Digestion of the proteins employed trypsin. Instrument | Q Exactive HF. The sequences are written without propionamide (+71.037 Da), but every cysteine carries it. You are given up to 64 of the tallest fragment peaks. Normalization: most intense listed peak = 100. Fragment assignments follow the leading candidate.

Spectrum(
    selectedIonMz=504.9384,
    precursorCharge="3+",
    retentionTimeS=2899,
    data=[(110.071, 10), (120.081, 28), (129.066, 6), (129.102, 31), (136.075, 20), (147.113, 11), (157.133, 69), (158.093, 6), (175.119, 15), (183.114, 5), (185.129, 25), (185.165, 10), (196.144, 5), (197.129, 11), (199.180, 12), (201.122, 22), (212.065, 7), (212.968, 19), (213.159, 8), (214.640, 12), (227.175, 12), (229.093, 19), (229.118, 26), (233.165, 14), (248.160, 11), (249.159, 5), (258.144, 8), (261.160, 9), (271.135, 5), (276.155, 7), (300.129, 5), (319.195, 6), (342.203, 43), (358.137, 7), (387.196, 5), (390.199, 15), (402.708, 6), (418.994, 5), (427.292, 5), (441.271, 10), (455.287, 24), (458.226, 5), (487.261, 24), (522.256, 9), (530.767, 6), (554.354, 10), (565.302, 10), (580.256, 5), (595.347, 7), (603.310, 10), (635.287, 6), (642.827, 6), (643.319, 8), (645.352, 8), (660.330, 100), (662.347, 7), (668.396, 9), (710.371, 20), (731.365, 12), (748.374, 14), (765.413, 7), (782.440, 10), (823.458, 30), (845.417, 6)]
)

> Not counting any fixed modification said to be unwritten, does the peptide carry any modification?
No, there is none to report.

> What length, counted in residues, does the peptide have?
Residue count: 14.

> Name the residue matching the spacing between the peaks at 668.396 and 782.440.
A residue mass of 114.043, that of asparagine (N), matches the observed gap of 114.044.

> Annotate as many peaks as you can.
147.11: y1 +K | 276.16: y2 +E | 390.20: y3 +N | 603.31: y5 +VN | 660.33: y6 +G | 731.37: y7 +A | 845.42: y8 +N | 229.12: b2 +LD | 342.20: b3 +I | 455.29: b4 +L | 554.35: b5 +V | 668.40: b6 +N | 782.44: b7 +N | 129.10: y1-H2O | 258.14: y2-H2O | 765.41: b7-NH3 | 201.12: a2 | 427.29: a4 | 300.13: int NNA | 358.14: int NNE | 441.27: int DILV

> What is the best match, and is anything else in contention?
LDILVNNAGVNNEK, probability 99%